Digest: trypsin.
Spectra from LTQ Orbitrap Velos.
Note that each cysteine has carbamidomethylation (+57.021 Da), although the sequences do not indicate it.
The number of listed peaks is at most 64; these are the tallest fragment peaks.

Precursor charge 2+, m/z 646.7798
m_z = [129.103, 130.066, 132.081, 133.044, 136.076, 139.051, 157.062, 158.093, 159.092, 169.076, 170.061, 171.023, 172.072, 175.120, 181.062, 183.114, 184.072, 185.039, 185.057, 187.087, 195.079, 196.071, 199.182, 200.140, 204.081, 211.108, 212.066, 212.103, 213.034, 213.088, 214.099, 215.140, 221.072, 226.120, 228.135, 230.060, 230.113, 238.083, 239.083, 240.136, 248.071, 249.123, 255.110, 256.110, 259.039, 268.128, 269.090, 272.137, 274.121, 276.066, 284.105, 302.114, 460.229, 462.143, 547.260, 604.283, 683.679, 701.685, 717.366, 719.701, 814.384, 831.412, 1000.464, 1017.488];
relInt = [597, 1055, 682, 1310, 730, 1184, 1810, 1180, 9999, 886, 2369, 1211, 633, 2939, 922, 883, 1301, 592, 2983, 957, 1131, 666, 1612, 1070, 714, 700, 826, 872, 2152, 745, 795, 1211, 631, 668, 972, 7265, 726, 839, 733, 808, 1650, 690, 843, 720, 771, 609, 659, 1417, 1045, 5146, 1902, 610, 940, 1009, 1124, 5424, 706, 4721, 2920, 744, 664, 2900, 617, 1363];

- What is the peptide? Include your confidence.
  1) CDWNLGSGNNR (prob. 99%)

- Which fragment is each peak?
  - y1, 175.120
- y4, 460.229
- y5, 547.260
- y6, 604.283
- y7, 717.366
- y8, 831.412
- y9, 1017.488
- b2, 276.066
- b3, 462.143
- y1-NH3, 158.093
- y2-NH3, 272.137
- y8-NH3, 814.384
- y9-NH3, 1000.464
- a1, 133.044
- a2, 248.071
- GN internal, 172.072
- NL-CO internal, 200.140
- NL internal, 228.135
- DW-CO internal, 274.121
- DW internal, 302.114
- immonium W, 159.092

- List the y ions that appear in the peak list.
  y1, y4, y5, y6, y7, y8 and y9.

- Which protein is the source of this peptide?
  Uncharacterized protein (MGAL_10B077658, A0A8B6E5V0), residues 84 to 94 (not unique: other genes encoding it, 1).

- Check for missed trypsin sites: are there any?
  Count: 0.

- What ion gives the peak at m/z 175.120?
  m/z 175.120 is identified as y1, representing the last residue (R), charge 1+.